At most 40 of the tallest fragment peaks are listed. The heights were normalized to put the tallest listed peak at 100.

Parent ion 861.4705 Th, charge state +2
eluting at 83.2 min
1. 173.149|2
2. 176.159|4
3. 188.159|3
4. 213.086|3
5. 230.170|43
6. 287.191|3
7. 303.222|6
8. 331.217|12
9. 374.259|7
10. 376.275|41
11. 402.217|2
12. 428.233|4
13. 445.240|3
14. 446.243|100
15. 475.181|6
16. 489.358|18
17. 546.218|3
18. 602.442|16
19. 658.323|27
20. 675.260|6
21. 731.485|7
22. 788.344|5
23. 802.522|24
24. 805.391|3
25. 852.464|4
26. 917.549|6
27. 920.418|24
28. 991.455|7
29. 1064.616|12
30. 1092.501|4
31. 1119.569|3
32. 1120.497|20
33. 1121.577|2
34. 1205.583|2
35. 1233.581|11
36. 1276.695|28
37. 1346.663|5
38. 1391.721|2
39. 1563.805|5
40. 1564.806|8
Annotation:
213.086 internal DP
230.170 intact tag
303.222 a1+
331.217 b1+
376.275 y1+
428.233 b2-H2O+
446.243 b2+
475.181 internal DPDF
489.358 y2+
546.218 internal PDFDA
602.442 y3+
658.323 b4+
675.260 internal PDFDAE
731.485 y4+
802.522 y5+
805.391 b5+
852.464 prec-H2O++
917.549 y6+
920.418 b6+
991.455 b7+
1064.616 y7+
1092.501 a8+
1120.497 b8+
1205.583 a9+
1233.581 b9+
1276.695 y9+
1346.663 b10+
1391.721 y10+
Sequence: [TMT6plex]-TDPDFDAELIK[TMT6plex]
Estimated probability: 99%
Next best: none
PTMs: a TMT 6/10/11-plex tag on the N-terminus and a TMT 6/10/11-plex tag on K11; Error: -1.4 ppm; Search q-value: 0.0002; Source protein: Tequila, isoform G (teq, Q9VSU2); Residues: 2020-2030; Measured neutral mass: 1720.926 Da; Order not shown by the fragments: P3-D4

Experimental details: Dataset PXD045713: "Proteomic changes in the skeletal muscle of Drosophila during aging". The specimen is from Drosophila melanogaster. Sample conditions: run type: fraction series; strain: w1118; material: thorax (skeletal muscle), male; mixed conditions: age 1 week and 8 weeks; fraction: 2. The peptides result from digestion with trypsin. Recorded with HCD fragmentation (instrument: Orbitrap Fusion).